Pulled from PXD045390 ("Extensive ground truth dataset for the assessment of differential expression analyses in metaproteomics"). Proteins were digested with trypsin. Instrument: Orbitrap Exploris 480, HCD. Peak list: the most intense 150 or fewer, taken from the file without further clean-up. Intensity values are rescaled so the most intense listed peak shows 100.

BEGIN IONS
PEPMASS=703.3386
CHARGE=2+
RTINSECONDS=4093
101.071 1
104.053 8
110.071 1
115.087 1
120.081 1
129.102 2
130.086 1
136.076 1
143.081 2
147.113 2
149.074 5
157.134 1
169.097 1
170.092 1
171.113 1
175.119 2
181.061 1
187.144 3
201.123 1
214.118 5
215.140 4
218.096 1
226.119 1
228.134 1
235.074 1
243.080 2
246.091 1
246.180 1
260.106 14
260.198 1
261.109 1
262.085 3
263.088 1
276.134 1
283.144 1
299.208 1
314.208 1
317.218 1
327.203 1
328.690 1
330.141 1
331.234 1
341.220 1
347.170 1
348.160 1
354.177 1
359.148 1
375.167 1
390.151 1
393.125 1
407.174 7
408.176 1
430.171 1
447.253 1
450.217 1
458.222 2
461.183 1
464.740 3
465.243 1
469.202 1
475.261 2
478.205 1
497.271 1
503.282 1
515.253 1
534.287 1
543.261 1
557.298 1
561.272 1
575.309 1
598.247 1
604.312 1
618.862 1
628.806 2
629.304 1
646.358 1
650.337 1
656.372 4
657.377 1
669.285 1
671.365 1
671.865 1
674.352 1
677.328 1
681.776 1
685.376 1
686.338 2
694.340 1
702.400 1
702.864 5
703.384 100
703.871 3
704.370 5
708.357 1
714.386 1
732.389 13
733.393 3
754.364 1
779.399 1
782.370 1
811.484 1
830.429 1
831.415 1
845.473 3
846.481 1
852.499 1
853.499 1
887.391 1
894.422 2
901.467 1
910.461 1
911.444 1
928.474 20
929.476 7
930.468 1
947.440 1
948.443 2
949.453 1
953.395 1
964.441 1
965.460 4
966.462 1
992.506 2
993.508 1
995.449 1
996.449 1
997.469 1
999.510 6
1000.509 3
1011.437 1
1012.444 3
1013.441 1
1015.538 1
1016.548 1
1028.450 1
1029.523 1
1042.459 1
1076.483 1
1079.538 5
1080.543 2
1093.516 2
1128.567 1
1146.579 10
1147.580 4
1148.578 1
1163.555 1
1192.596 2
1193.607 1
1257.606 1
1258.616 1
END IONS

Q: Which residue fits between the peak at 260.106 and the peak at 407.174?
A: Gap 147.068: phenylalanine (F), residue mass 147.068.

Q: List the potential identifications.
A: MQFAPQQDEALK
Posterior probability: 99%

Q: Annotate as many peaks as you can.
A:
101.071: imm. Q
104.053: imm. M
120.081: imm. F
129.102: y1-H2O
130.086: y1-NH3
147.113: y1
169.097: int AP
226.119: int PQ
243.080: b2-NH3
260.106: b2
260.198: y2
261.109: b2 isotope
276.134: int QF
314.208: y3-NH3
331.234: y3
347.170: int QFA
354.177: int PQQ
390.151: b3-NH3
407.174: b3
408.176: b3 isotope
461.183: b4-NH3
464.740: y8++
465.243: y8++ isotope
469.202: int PQQD
557.298: y5-H2O
575.309: y5
598.247: int PQQDE
669.285: int PQQDEA
686.338: y6-NH3
694.340: prec-H2O++
831.415: y7
910.461: y8-H2O
911.444: y8-NH3
928.474: y8
929.476: y8 isotope
999.510: y9
1000.509: y9 isotope
1128.567: y10-H2O
1146.579: y10
1147.580: y10 isotope
1148.578: y10 2nd isotope
1257.606: y11-NH3
1258.616: y11-NH3 isotope
Probable co-eluting peptide: AAALSM[Oxidation]IPTSTGAAK [z=2] - b2 143.081, b3 214.118, b4 327.203, y5 447.253, y6 534.287, b6 561.272, b7 674.352, y8 732.389, y9 845.473, y10 992.506, y11 1079.538